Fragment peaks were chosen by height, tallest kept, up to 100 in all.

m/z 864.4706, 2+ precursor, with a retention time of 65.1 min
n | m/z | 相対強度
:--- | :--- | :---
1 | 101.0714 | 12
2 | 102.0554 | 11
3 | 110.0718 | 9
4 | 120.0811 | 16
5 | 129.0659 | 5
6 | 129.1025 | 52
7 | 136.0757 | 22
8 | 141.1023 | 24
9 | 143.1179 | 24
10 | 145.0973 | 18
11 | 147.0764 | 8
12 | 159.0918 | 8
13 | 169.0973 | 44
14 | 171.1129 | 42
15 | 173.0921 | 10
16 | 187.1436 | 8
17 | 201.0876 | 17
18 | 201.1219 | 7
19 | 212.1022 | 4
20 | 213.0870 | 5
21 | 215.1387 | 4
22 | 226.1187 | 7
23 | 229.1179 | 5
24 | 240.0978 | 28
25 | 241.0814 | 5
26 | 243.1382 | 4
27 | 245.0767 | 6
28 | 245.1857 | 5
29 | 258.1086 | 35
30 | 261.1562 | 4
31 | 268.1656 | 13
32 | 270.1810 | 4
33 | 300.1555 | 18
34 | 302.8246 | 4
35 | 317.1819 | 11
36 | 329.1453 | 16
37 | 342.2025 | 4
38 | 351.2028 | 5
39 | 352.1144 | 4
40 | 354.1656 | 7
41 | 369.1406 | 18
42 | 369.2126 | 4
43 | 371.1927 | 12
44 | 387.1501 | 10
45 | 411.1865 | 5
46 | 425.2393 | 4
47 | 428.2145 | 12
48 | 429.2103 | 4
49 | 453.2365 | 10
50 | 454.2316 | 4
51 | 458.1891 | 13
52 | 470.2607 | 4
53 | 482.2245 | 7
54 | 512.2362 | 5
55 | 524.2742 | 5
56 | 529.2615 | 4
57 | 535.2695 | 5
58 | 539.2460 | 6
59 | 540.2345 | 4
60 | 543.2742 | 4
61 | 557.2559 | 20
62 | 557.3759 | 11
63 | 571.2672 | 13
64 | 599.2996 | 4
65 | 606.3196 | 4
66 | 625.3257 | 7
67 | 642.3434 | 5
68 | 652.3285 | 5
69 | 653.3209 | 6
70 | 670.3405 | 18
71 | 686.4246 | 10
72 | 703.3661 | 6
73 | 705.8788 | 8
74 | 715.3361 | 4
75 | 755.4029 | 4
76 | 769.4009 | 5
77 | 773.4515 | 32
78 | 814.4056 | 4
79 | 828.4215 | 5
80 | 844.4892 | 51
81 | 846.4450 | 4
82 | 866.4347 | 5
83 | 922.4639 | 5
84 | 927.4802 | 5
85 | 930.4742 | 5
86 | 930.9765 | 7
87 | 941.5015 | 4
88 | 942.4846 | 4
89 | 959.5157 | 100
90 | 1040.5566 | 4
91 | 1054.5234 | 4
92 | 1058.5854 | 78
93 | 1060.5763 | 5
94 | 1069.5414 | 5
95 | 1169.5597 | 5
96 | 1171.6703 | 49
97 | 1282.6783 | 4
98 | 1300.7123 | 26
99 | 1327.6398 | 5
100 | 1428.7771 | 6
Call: VAEQELVDASERVGLL
P(correct): 90%
Modifications: none; Molecular formula: C74H126N20O27; Precursor mass error: +9.6 ppm; Explained intensity: 61%; Backbone bonds with an ion: 12 of 15; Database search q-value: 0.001; Order taken from the database: V1-A2, V13-G14
Explained peaks: Imm-Q (101.0714); Imm-E (102.0554); a2 (143.1179); b2 (171.1129); int(AE-CO) (173.0921); int(AE) (201.0876); int(EQ-H2O) (240.0978); y2 (245.1857); int(EQ) (258.1086); int(VGL) (270.1810); b3 (300.1555); int(AEQ) (329.1453); int(ELV) (342.2025); int(EQE-H2O) (369.1406); int(QEL) (371.1927); int(EQE) (387.1501); b4-NH3 (411.1865); b4 (428.2145); int(AEQE) (458.1891); int(QELV) (470.2607); a5 (529.2615); b5-H2O (539.2460); b5-NH3 (540.2345); b5 (557.2559); y5 (557.3759); y12-NH3(2+) (642.3434); b6-H2O (652.3285); b6-NH3 (653.3209); b6 (670.3405); y6 (686.4246); y13-H2O(2+) (705.8788); y7 (773.4515); y8 (844.4892); y9-H2O (941.5015); y9-NH3 (942.4846); y9 (959.5157); y10 (1058.5854); y11 (1171.6703); y12 (1300.7123); b12 (1327.6398); y13 (1428.7771)

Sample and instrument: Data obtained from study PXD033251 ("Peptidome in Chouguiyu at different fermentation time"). The sample under study is from Siniperca chuatsi. Digestion protocol: none (no protease). Spectra were acquired by HCD fragmentation; the instrument was Q Exactive HF.